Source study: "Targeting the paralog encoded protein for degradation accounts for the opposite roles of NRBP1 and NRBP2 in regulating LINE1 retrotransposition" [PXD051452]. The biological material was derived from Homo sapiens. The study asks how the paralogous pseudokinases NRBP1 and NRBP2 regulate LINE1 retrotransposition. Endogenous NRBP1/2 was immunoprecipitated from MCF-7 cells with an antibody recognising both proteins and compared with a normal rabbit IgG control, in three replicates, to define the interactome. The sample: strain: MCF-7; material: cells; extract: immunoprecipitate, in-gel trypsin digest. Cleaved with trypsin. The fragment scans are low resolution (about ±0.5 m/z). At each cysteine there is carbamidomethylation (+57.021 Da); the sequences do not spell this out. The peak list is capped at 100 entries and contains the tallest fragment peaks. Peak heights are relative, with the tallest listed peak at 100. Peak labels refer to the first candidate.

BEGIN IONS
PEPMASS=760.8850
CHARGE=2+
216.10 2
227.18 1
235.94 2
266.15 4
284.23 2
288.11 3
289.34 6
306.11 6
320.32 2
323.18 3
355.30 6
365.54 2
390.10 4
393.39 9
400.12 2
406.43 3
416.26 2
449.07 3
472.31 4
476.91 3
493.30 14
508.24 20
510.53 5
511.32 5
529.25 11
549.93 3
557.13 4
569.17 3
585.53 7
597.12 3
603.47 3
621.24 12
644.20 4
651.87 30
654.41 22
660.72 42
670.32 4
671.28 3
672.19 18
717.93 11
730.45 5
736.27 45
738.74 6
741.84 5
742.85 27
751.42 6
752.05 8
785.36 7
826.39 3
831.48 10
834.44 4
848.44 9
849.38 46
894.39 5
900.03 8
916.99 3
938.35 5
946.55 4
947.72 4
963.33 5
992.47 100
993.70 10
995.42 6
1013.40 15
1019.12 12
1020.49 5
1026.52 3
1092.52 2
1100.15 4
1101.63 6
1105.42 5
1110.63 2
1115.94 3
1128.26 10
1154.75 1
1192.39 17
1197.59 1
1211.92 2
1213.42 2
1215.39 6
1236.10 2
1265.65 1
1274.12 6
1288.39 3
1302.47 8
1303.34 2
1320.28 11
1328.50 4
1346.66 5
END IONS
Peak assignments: 306.11 = y2; 508.24 = y4; 621.24 = y5; 736.27 = y6; 849.38 = y7; 992.47 = y8; 1105.42 = y9; 1192.39 = y10; 660.72 = y11++; 529.25 = b5; 672.19 = b6; 785.36 = b7; 1013.40 = b9; 1346.66 = b12; 288.11 = y2-H2O; 831.48 = y7-H2O; 651.87 = y11-H2O++; 654.41 = b6-H2O; 995.42 = b9-H2O; 1110.63 = b10-H2O; 1197.59 = b11-H2O; 1328.50 = b12-H2O
Best hit: TVQSLE[Methyl]IDLDSMR 90%
Formula: C63H109N17O24S
Monoisotopic mass: 1519.7552 Da
Precursor error: +0.2 ppm
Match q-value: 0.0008
Protein: Keratin, type I cytoskeletal 18 (KRT18, P05783)
Protein positions: 302-314
Species: Homo sapiens
Observed mass: 1519.755 Da